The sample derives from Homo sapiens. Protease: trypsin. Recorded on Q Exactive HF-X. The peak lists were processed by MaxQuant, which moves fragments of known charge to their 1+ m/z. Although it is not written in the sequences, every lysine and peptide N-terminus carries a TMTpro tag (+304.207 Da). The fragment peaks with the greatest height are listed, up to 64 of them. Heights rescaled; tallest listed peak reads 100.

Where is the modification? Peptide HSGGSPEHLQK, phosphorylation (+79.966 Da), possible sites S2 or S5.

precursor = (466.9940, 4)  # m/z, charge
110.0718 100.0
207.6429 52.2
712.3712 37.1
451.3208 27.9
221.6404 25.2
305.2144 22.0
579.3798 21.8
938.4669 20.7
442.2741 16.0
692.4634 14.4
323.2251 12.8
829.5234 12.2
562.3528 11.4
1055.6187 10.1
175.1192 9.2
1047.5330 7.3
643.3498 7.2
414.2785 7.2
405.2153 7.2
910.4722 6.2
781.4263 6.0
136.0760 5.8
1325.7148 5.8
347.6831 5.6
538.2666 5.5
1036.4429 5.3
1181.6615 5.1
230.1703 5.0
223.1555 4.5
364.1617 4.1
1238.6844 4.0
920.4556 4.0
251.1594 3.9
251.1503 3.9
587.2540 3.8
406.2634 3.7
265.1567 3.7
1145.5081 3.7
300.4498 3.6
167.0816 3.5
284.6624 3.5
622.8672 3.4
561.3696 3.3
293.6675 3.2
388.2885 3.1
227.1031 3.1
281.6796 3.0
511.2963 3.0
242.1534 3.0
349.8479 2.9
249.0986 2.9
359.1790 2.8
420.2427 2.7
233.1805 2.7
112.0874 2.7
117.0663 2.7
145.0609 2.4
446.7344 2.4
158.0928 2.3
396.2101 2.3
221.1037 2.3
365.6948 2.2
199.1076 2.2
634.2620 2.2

S5 is the modified position, so the peptide reads HSGGS(ph)PEHLQK. On the basis of b2++ at 265.1567, b3++ at 293.6675 and b4 at 643.3498, the site that fits is S5, not S2.

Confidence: very strong
Interpreted peaks: 451.3208 (y1), 579.3798 (y2), 692.4634 (y3), 829.5234 (y4), 1055.6187 (y6), 442.2741 (b1), 221.6404 (b1++), 265.1567 (b2++), 293.6675 (b3++), 643.3498 (b4), 1036.4429 (b7), 587.2540 (b8++), 561.3696 (y2-H2O), 562.3528 (y2-NH3), 281.6796 (y2-NH3++), 1181.6615 (y8-H3PO4), 1238.6844 (y9-H3PO4), 1325.7148 (y10-H3PO4), 511.2963 (b2-H2O), 284.6624 (b3-H2O++), 712.3712 (b5-H3PO4), 405.2153 (b6-H3PO4++), 938.4669 (b7-H3PO4), 538.2666 (b8-H3PO4++), 414.2785 (a1), 117.0663 (internal SG-CO), 145.0609 (internal SG), 199.1076 (internal PE-CO), 223.1555 (internal HL-CO), 227.1031 (internal PE), 251.1503 (internal HL), 364.1617 (internal PEH), 110.0718 (immonium H), 305.2144 (cleaved tag)